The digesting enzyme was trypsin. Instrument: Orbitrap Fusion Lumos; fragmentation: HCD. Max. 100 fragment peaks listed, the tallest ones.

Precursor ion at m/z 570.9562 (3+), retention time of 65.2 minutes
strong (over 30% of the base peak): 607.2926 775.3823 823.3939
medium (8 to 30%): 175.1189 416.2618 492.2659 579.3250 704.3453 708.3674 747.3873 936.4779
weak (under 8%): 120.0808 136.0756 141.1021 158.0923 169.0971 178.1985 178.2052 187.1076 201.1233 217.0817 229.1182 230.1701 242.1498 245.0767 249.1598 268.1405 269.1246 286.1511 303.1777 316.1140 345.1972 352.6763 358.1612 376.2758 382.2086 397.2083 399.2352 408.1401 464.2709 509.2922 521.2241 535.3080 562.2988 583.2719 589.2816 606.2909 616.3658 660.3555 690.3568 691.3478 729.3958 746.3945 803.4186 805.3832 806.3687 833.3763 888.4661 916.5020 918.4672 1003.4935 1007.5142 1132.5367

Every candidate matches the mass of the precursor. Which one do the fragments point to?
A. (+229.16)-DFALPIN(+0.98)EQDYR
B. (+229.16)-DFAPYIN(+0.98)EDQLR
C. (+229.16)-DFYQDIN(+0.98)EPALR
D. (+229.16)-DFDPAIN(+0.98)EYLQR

D = (+229.16)-DFDPAIN(+0.98)EYLQR. Matched b and y ions per candidate: 3 for A, 5 for B, 3 for C and 16 for D.

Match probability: 0.99
Labelled peaks:
120.0808 → immonium F
136.0756 → immonium Y
141.1021 → int. PA-CO
158.0923 → y1-NH3
169.0971 → int. PA
175.1189 → y1
201.1233 → int. IN(+0.98)-CO
217.0817 → int. N(+0.98)E-CO
229.1182 → int. IN(+0.98)
230.1701 → whole tag
242.1498 → int. LQ
245.0767 → int. N(+0.98)E
286.1511 → y2-NH3
303.1777 → y2
345.1972 → b1
358.1612 → int. IN(+0.98)E
397.2083 → int. DPAI
399.2352 → y3-NH3
408.1401 → int. N(+0.98)EY
416.2618 → y3
464.2709 → a2
492.2659 → b2
521.2241 → int. IN(+0.98)EY
562.2988 → y4-NH3
579.3250 → y4
589.2816 → b3-H2O
607.2926 → b3
690.3568 → y5-H2O
691.3478 → y5-NH3
704.3453 → b4
708.3674 → y5
747.3873 → a5
775.3823 → b5
805.3832 → y6-H2O
806.3687 → y6-NH3
823.3939 → y6
888.4661 → b6
918.4672 → y7-H2O
936.4779 → y7
1003.4935 → b7
1007.5142 → y8
1132.5367 → b8